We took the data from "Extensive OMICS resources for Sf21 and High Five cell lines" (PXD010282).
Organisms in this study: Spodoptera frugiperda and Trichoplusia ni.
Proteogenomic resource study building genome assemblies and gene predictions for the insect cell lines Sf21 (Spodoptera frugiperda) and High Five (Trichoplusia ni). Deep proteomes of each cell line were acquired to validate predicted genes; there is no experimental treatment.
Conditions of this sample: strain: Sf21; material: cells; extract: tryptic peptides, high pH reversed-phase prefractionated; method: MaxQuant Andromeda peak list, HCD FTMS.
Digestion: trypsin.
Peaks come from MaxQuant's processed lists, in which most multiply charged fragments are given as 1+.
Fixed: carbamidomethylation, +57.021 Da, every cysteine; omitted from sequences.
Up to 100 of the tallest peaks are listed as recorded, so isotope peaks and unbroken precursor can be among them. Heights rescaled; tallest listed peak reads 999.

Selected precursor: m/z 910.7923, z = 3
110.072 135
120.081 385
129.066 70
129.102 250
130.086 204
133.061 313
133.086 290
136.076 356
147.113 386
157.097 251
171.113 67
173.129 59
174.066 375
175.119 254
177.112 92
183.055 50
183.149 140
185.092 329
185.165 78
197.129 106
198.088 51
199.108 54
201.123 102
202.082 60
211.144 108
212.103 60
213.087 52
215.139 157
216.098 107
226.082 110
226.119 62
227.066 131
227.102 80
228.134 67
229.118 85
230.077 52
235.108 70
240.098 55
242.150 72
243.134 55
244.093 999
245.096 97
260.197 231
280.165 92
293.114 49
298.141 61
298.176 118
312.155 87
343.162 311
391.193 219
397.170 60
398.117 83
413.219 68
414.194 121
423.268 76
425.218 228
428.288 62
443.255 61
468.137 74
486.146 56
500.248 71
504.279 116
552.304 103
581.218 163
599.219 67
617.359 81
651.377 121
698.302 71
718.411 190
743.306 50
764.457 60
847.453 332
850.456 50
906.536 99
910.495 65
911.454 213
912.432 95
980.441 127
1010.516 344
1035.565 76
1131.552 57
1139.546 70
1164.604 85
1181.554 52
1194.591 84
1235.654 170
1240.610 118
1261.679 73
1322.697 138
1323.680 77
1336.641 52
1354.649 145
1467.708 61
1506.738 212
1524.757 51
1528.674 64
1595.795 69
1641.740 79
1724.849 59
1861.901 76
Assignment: DQVALQTLHEQLNTEYETLLSER, 0.99
Formula: C117H188N32O43
Monoisotopic mass: 2729.3508 Da
Precursor error: +1.6 ppm
Backbone bonds with an ion: 16 of 22
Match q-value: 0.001
Neutral mass: 2729.355 Da
Residues whose order the peaks leave open: D1-Q2, L5-L8, Q11-L12, S21-E22
Fragment assignments: 244.093 = b2; 136.076 = immonium Y; 1010.516 = y8; 847.453 = y7; 343.162 = b3; 175.119 = y1; 391.193 = y3; 718.411 = y6; 1354.649 = y11; 110.072 = immonium H; 227.066 = b2-NH3; 414.194 = b4; 1240.610 = y10; 504.279 = y4; 226.082 = b2-H2O; 216.098 = a2; 245.096 = b2 iso1; 1194.591 = y20 2+; 617.359 = y5; 1861.901 = y15; 1139.546 = y9; 1595.795 = y13; 397.170 = b4-NH3; 1724.849 = y14; 1336.641 = y11-H2O